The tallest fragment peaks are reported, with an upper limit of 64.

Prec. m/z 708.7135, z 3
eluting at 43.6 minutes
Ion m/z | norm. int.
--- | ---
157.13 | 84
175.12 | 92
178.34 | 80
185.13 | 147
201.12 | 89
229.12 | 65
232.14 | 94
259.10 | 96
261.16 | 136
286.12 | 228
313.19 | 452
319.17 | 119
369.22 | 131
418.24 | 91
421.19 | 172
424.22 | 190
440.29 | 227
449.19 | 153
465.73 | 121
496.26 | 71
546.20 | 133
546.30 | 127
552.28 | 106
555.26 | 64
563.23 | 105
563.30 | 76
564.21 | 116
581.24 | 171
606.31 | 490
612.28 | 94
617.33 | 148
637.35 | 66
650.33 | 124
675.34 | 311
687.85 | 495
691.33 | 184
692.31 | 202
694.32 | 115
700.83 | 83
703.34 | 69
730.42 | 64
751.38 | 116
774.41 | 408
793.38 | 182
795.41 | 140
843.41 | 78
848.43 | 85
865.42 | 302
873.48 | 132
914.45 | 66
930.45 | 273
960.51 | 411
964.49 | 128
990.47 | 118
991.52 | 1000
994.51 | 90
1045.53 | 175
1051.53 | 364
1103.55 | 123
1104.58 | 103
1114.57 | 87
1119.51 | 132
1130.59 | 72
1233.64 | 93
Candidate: LMLAHAASAQGISVVEQVSGR
How sure: high, 99%
PTMs: none
Theoretical neutral mass: 2123.1157 Da
Intensity explained: 23%
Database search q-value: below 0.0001
Measured neutral mass: 2123.119 Da
Labelled peaks: 175.12 (y1); 232.14 (y2); 319.17 (y3); 418.24 (y4); 546.30 (y5); 675.34 (y6); 774.41 (y7); 873.48 (y8); 960.51 (y9); 637.35 (b6); 795.41 (b8); 994.51 (b10); 1051.53 (b11); 1233.64 (b13-H2O)
Likely also present: SNGIDEALFTPPR (2+), giving 259.10 (b3); 369.22 (y3); 730.42 (y6); 1045.53 (y9)

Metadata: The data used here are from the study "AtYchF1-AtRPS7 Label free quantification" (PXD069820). The sample is from Arabidopsis thaliana. Conditions of this sample: material: whole seedlings; time: 11 days old. Digestion of the proteins employed trypsin. The fragmentation method was HCD, and the measurements were made on Orbitrap Fusion Lumos.